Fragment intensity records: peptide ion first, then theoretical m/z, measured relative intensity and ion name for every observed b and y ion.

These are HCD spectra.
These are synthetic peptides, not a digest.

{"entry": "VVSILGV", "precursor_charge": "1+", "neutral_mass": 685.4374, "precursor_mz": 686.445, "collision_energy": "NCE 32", "peaks": [[286.176, 100, "b3"], [199.144, 57, "b2"], [399.260, 49, "b4"], [288.192, 36, "y3"], [512.344, 15, "b5"], [175.108, 7, "y2"], [401.276, 7, "y4"], [488.308, 6, "y5"], [569.366, 6, "b6"], [118.086, 3, "y1"]]}

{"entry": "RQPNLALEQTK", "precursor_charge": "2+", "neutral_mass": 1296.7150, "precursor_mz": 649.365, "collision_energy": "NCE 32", "peaks": [[922.510, 100, "b8"], [680.384, 73, "b6"], [248.160, 66, "y2"], [793.468, 62, "b7"], [1050.569, 51, "b9"], [147.113, 36, "y1"], [609.347, 25, "b5"], [1151.617, 22, "b10"], [340.696, 20, "b6++"], [505.262, 20, "y4"], [285.167, 19, "b2"], [376.219, 18, "y3"], [397.238, 15, "b7++"], [461.759, 15, "b8++"], [618.346, 14, "y5"], [1013.563, 13, "y9"], [496.263, 11, "b4"], [689.383, 10, "y6"], [576.312, 9, "b10++"], [305.177, 7, "b5++"], [802.467, 4, "y7"], [1141.621, 3, "y10"], [525.788, 2, "b9++"], [916.510, 1, "y8"]]}

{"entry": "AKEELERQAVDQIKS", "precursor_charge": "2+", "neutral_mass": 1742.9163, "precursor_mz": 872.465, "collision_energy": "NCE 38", "peaks": [[1269.643, 100, "b11"], [234.145, 59, "y2"], [1397.702, 38, "b12"], [635.325, 34, "b11++"], [528.278, 24, "b9++"], [699.355, 23, "b12++"], [200.139, 22, "b2"], [856.452, 16, "b7"], [1154.616, 16, "b10"], [329.182, 14, "b3"], [1055.548, 14, "b9"], [577.812, 11, "b10++"], [1286.706, 10, "y11"], [984.511, 8, "b8"], [492.759, 7, "b8++"], [1510.786, 7, "b13"], [347.229, 6, "y3"], [571.309, 5, "b5"], [590.314, 4, "y5"], [700.351, 4, "b6"], [1544.792, 4, "y13"], [458.225, 3, "b4"], [475.287, 3, "y4"], [1044.580, 3, "y9"], [1173.622, 3, "y10"], [1415.749, 3, "y12"], [587.315, 2, "y10++"], [755.897, 2, "b13++"]]}

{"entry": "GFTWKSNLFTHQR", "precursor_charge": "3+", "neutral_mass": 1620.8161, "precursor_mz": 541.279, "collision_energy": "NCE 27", "peaks": [[541.284, 100, "y4"], [709.370, 32, "y11++"], [658.847, 15, "y10++"], [565.807, 13, "y9++"], [688.353, 11, "y5"], [440.236, 8, "y3"], [205.097, 6, "b2"], [934.478, 6, "b8"], [271.146, 4, "y4++"], [344.680, 4, "y5++"], [501.759, 4, "y8++"], [821.394, 4, "b7"], [1002.512, 4, "y8"], [220.622, 3, "y3++"], [303.178, 3, "y2"], [306.145, 3, "b3"], [175.119, 2, "y1"], [401.222, 1, "y6++"], [915.480, 1, "y7"]]}

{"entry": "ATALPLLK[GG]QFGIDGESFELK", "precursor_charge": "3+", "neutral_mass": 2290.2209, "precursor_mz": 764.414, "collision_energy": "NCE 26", "peaks": [[968.015, 100, "y16++"], [924.431, 10, "y8"], [244.129, 9, "b3"], [1024.557, 9, "y17++"], [357.213, 7, "b4"], [1094.536, 7, "y10"], [809.404, 6, "y7"], [862.946, 6, "y14++"], [147.113, 4, "y1"], [173.092, 4, "b2"], [806.404, 4, "y13++"], [1060.075, 4, "y18++"], [1241.605, 4, "y11"], [260.197, 3, "y2"], [623.340, 3, "y5"], [919.488, 3, "y15++"], [389.239, 2, "y3"], [1037.515, 2, "y9"], [1369.663, 2, "y12"]]}